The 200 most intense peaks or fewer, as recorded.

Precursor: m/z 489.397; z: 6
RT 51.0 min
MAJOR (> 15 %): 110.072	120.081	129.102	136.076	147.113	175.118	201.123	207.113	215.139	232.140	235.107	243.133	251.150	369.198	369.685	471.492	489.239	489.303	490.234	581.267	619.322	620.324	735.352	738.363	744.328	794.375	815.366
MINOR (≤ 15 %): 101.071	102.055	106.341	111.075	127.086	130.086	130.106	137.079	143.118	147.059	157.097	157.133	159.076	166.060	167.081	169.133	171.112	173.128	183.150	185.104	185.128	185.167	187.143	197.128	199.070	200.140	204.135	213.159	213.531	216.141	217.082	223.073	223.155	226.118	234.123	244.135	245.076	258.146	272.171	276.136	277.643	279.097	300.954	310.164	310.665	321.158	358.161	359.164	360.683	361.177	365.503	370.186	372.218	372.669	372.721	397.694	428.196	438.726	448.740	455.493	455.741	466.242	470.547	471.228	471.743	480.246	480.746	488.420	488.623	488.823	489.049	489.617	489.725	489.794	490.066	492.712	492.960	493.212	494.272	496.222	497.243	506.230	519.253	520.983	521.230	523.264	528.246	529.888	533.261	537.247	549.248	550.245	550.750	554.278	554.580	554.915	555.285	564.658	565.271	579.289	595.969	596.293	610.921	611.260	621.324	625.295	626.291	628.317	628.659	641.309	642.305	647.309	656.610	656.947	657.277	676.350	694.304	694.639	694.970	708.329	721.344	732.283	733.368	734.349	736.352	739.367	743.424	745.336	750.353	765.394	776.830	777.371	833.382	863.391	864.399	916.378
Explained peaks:
101.071: imm(Q)
110.072: imm(H)
111.075: imm(H) M+1
120.081: imm(F)
127.086: b(3)^3
136.076: imm(Y)
137.079: imm(Y) M+1
175.118: y(1)
185.104: y(3)^2
223.155: a(2)
232.140: y(2)
251.150: b(2)
277.643: y(5)^2
321.158: y(6)^2
360.683: y(7)-18^2
369.198: y(3)
369.685: y(7)^2
370.186: y(7)^2 M+1
470.547: y(24)^6
494.272: b(4)
528.246: y(14)^3
533.261: b(9)^2
537.247: y(5)-17
554.278: y(5)
555.285: y(5) M+1
565.271: y(10)^2
641.309: y(6)
694.304: b(17)^3
694.639: b(17)^3 M+1
694.970: b(17)^3 M+2
738.363: y(7)
739.367: y(7) M+1
765.394: b(6)
833.382: b(14)^2
863.391: b(7)-17
Proposed sequence: LHKDDRDANFHC[+71.0371]AAHYDLPSGQHGR
Match confidence: 65%
Other candidates: none
Measured neutral mass: 2930.338 Da

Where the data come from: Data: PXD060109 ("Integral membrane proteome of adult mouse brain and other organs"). The sample analysed here came from Mus musculus. Sample details: genotype: wild type; material: lung; extract: integral membrane fraction (carbonate-extracted); time: adult. Digested with trypsin.